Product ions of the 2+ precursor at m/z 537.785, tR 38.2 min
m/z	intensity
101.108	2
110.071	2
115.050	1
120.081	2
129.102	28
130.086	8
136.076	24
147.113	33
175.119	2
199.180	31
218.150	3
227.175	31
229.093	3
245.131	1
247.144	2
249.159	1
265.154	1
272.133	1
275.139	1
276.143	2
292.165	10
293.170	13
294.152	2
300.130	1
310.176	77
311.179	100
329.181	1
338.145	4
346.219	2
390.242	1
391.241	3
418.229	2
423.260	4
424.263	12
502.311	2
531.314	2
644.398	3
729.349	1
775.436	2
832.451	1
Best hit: GGNAMIIAEAK, 90%
Molecular formula: C45H79N13O15S
Explained intensity: 22%
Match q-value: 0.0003
Measured neutral mass: 1073.555 Da
Order taken from the database: A8-E9
Annotated peaks:
101.108	2	Imm-K
110.071	2	?
115.050	1	b(2)
120.081	2	?
129.102	28	y(1)-H2O
130.086	8	y(1)-NH3
136.076	24	?
147.113	33	y(1)
175.119	2	?
199.180	31	?
218.150	3	y(2)
227.175	31	?
229.093	3	b(3)
245.131	1	?
247.144	2	?
249.159	1	?
265.154	1	?
272.133	1	a(4)
275.139	1	?
276.143	2	?
292.165	10	?
293.170	13	?
294.152	2	?
300.130	1	b(4)
310.176	77	?
311.179	100	?
329.181	1	y(3)-H2O
338.145	4	?
346.219	2	?
390.242	1	?
391.241	3	?
418.229	2	y(4)
423.260	4	?
424.263	12	?
502.311	2	?
531.314	2	y(5)
644.398	3	y(6)
729.349	1	?
775.436	2	y(7)
832.451	1	?

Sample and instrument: This sample is of Drosophila melanogaster origin. The proteins were cleaved with trypsin. Mass spectrometer Q Exactive, fragmentation HCD.